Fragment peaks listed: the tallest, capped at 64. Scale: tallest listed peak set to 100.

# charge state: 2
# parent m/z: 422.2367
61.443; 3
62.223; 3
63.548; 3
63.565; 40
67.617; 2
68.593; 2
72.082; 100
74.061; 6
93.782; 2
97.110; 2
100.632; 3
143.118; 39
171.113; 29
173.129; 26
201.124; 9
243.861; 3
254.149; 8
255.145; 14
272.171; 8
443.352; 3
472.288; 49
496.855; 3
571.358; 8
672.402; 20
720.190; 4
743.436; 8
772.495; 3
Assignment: AVNSVPTR [low, 55%]; or AVNSVTPR [very low, 10%]; or other [very low, 35%]
These differ by one swap of neighbours.
Precursor neutral mass: 842.459 Da
What each peak is, taking the likeliest candidate:
ion	m/z
V immonium	72.082
y4	472.288
a2	143.118
b2	171.113
T immonium	74.061

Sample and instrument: Enzyme: trypsin. The data come from Q Exactive Plus. Charge deconvolution was applied to those fragments whose charge was readable.